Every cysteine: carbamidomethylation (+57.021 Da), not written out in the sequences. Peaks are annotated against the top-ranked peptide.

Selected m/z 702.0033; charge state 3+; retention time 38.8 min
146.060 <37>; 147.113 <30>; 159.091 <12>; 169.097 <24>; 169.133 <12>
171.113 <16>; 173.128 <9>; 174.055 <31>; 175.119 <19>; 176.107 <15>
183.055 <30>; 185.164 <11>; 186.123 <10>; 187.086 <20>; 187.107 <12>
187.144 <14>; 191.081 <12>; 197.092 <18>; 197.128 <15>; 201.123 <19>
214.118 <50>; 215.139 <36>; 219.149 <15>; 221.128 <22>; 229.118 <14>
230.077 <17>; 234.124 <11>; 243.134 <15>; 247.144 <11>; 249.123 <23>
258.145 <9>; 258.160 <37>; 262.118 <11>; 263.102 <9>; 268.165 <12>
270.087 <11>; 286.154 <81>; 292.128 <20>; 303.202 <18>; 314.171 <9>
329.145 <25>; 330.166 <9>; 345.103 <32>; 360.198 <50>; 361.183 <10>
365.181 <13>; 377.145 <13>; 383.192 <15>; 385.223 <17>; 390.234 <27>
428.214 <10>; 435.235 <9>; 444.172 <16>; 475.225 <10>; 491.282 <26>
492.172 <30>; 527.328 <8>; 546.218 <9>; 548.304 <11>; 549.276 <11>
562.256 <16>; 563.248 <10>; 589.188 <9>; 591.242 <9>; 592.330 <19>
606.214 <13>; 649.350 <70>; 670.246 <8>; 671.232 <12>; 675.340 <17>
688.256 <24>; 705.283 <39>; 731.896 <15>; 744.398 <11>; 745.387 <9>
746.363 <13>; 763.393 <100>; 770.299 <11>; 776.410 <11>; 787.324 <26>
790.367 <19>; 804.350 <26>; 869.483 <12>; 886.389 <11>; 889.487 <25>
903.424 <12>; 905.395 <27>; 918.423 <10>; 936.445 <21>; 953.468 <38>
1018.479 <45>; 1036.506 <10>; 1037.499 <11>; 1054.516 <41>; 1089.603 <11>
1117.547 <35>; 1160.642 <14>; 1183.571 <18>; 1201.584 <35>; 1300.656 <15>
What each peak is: 147.11 [y1 +K], 303.20 [y3 +GV], 390.23 [y4 +S], 491.28 [y5 +T], 592.33 [y6 +T], 649.35 [y7 +G], 763.39 [y8 +N], 953.47 [y9 +W(+3.99)], 1054.52 [y10 +T], 1201.58 [y11 +F], 1300.66 [y12 +V], 214.12 [b2 +VN], 361.18 [b3 +F], 705.28 [b6 +DND], 804.35 [b7 +V], 903.42 [b8 +V], 187.11 [y4-NH3²⁺], 745.39 [y8-H2O], 746.36 [y8-NH3], 936.45 [y9-NH3], 1036.51 [y10-H2O], 1183.57 [y11-H2O], 197.09 [b2-NH3], 688.26 [b6-NH3], 787.32 [b7-NH3], 886.39 [b8-NH3], 186.12 [a2], 314.17 [int(DVV)], 329.15 [int(NDV)], 345.10 [int(DND)], 377.15 [int(NFD)], 428.21 [int(NDVV)], 444.17 [int(DNDV)], 492.17 [int(FDND)], 159.09 [imm. W]
Sequences that fit:
  VNFDNDVVFTW(+3.99)NGTTSGVK (prob. 90%)
Theoretical neutral mass: 2102.9909 Da; Error: -1.3 ppm; Matched intensity: 43%; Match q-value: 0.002; From protein: phosphoserine transaminase (Cthe_0295, A3DC54); Organism: Acetivibrio thermocellus; Stretches of unproven order: V1-N2, D4-D6, G17-V18

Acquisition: Conditions of this sample: organism: SEM1b microbial consortium (Ruminiclostridium thermocellum, Coprothermobacter proteolyticus, Methanothermobacter thermautotrophicus and others); material: cells from culture; medium: spruce cellulose medium; time: 13 h. Digestion: trypsin. Spectra from Q Exactive, fragmentation method HCD.